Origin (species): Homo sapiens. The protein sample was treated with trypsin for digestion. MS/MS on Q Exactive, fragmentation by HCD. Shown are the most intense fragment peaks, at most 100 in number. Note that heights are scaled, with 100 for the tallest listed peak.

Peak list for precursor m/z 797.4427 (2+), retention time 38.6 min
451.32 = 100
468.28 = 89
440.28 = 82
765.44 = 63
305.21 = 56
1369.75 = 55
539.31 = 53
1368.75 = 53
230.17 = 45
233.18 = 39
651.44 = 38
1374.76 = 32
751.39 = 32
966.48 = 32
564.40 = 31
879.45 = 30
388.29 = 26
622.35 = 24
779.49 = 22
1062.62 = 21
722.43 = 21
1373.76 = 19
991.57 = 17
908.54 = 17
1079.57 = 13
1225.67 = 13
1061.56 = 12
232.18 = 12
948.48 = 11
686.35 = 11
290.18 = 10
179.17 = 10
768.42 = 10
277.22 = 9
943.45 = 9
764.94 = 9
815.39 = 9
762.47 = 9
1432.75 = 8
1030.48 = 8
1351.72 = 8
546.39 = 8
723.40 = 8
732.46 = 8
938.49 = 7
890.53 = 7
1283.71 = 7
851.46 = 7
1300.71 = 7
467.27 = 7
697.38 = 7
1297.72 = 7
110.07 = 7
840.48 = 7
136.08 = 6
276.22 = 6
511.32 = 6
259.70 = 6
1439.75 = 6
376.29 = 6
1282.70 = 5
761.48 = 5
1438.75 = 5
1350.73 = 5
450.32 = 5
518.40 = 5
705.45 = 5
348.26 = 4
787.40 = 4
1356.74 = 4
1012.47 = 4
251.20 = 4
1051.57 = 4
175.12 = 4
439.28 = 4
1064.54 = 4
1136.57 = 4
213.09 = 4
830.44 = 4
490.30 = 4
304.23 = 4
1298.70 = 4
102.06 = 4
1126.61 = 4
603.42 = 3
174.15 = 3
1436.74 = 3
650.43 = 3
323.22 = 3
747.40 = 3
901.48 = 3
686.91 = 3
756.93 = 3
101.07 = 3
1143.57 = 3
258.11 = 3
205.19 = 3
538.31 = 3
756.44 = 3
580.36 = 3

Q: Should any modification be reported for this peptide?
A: Yes. On the peptide: a TMTpro tag on the N-terminus, oxidation on M3 and a TMTpro tag on K8.

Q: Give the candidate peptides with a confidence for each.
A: [TMTpro]-YAM[Oxidation]EQSIK[TMTpro] - near certain, 99%

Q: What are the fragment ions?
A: y1 = 451.32, y2 = 564.40, y3 = 651.44, y4 = 779.49, y5 = 908.54, y7 = 1126.61, b1 = 468.28, b2 = 539.31, b3 = 686.35, b4 = 815.39, b5 = 943.45, b6 = 1030.48, b7 = 1143.57, y2-18 = 546.39, y4-18 = 761.48, y4-17 = 762.47, y5-18 = 890.53, y6-64 = 991.57, y7-64 = 1062.62, b3-64 = 622.35, b4-64 = 751.39, b5-64 = 879.45, b6-64 = 966.48, b6-18 = 1012.47, b7-64 = 1079.57, a1 = 440.28, a2 = 511.32, a4 = 787.40, prec-64^2 = 765.44, imm(Q) = 101.07, imm(E) = 102.06, imm(Y) = 136.08, whole tag = 305.21

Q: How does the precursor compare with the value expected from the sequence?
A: We calculate m/z 797.4437, so the error is -1.3 ppm.

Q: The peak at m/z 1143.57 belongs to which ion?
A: What appears at m/z 1143.57 is b7, namely the first 7 residues (YAMEQSI), charge 1+.

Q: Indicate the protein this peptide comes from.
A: Poly(U)-binding-splicing factor PUF60 (PUF60, Q9UHX1), residues 73 to 80.

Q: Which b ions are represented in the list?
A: b1, b2, b3, b4, b5, b6 and b7.